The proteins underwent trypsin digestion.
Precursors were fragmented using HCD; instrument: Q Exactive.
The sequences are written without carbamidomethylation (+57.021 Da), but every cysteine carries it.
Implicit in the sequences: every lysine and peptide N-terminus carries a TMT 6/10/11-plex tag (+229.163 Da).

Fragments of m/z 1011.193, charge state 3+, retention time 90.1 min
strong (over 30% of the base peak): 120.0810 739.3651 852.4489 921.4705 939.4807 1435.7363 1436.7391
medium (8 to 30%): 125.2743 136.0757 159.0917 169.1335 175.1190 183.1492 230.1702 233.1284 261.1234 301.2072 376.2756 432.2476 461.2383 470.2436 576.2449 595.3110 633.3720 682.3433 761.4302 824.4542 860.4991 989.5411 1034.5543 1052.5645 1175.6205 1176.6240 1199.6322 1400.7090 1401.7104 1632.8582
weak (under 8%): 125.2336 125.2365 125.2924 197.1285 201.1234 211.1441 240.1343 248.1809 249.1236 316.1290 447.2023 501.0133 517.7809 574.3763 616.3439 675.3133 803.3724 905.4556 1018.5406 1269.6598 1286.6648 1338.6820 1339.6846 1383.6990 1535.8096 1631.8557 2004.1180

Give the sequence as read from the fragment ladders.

Precursor m/z 1011.193, charge 3+, neutral mass 3030.557 Da.

y series, reading in from the C-terminus, initial value water plus a proton (19.018):
y1 175.1190: +156.1012 = R
y ion 633.3720: +458.2530 = a gap, left open
y ion 761.4302: +128.0582 = Q
y ion 860.4991: +99.0689 = V
y ion 989.5411: +129.0420 = E
y ion 1175.6205: +186.0794 = W
y ion 1338.6820: +163.0615 = Y
y ion 1435.7363: +97.0543 = P
y ion 1631.8557: +196.1194 = possibly P + V
From the last y ion to the whole peptide (MH+): 1399.71 = a gap, left open

Start at 1.007 (a proton) and follow the b series from the N-terminus:
b1 301.2072: +300.1999 = A with the terminal +229.16
b2 432.2476: +131.0404 = M
b3 595.3110: +163.0634 = Y
b4 682.3433: +87.0323 = S
b5 739.3651: +57.0218 = G
b6 852.4489: +113.0838 = L/I
b7 939.4807: +87.0318 = S
b8 1052.5645: +113.0838 = L/I
b9 1199.6322: +147.0677 = F
b10 1286.6648: +87.0326 = S
b11 1400.7090: +114.0442 = N

Putting the steps together: AMYSGLSLFSN(196.1194 Da)PYWEVQ(458.2530 Da)R. This is not a full sequence. L stands for leucine or isoleucine, which have the same mass.

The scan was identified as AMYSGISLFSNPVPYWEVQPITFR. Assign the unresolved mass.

The gap of 196.1194 is PV, calculated 196.121.
The gap of 458.2530 is PITF, calculated 458.253.
The peptide's calculated mass is 3030.552 Da.

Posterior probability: 99%
Fragment ions:
- y1, 175.1190
- y5, 633.3720
- y6, 761.4302
- y7, 860.4991
- y8, 989.5411
- y9, 1175.6205
- y10, 1338.6820
- y11, 1435.7363
- y13, 1631.8557
- b1, 301.2072
- b2, 432.2476
- b3, 595.3110
- b4, 682.3433
- b5, 739.3651
- b6, 852.4489
- b7, 939.4807
- b8, 1052.5645
- b9, 1199.6322
- b10, 1286.6648
- b11, 1400.7090
- y5-NH3, 616.3439
- b7-H2O, 921.4705
- b8-H2O, 1034.5543
- a6, 824.4542
- int(PV-CO), 169.1335
- int(PI-CO), 183.1492
- int(PV), 197.1285
- int(IS), 201.1234
- int(PI), 211.1441
- int(PY-CO), 233.1284
- int(TF), 249.1236
- int(PY), 261.1234
- int(WE), 316.1290
- int(PYW), 447.2023
- int(PYWE), 576.2449
- int(PYWEV), 675.3133
- int(PYWEVQ), 803.3724
- F immonium, 120.0810
- Y immonium, 136.0757
- W immonium, 159.0917
- whole tag, 230.1702
- y9 13C, 1176.6240
- y10 13C, 1339.6846
- b11 13C, 1401.7104
- y11 13C, 1436.7391